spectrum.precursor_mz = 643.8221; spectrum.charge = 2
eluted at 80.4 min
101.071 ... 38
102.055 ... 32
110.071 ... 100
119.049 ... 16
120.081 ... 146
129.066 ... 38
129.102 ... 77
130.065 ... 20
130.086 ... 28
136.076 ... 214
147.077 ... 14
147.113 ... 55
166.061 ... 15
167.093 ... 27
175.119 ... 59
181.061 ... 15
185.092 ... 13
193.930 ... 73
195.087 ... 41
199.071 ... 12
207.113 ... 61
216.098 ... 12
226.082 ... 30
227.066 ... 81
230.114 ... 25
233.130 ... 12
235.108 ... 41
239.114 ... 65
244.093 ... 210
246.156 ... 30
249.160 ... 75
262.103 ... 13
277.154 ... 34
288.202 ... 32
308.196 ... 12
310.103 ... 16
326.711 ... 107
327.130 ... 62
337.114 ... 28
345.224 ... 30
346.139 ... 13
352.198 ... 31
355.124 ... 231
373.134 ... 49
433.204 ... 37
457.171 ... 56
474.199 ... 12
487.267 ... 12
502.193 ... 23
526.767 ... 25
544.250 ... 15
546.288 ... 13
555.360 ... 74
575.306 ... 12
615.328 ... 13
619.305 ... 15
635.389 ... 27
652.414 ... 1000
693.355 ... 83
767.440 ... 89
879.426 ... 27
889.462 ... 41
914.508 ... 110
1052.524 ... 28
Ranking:
- ENQ[Deamidated]FDPPIVAR (0.98)
Chemical formula: C57H87N15O19; Share of listed intensity explained: 58%; Bond coverage: 8 of 10; Protein match: Coagulation factor V (F5, P12259); Protein positions: 2029-2039; Taxon: Homo sapiens; Residues whose order the peaks leave open: E1-N2, P7-I8
Peak identities: 102.055 is a1 | 120.081 is immonium F | 175.119 is y1 | 216.098 is a2 | 226.082 is b2-H2O | 227.066 is b2-NH3 | 244.093 is b2 | 246.156 is y2 | 308.196 is int. PPI | 326.711 is y6²⁺ | 345.224 is y3 | 355.124 is b3-H2O | 373.134 is b3 | 502.193 is b4-H2O | 555.360 is y5 | 635.389 is y6-NH3 | 652.414 is y6 | 767.440 is y7 | 914.508 is y8

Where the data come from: organism=Homo sapiens. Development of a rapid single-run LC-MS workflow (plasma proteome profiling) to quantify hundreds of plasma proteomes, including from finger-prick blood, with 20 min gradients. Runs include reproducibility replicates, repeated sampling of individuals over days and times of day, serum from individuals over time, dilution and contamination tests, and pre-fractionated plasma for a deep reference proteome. Conditions of this sample: extract: depleted plasma, basic reversed-phase peptide fraction; fraction: 4. Digest: trypsin. Fragmentation by HCD.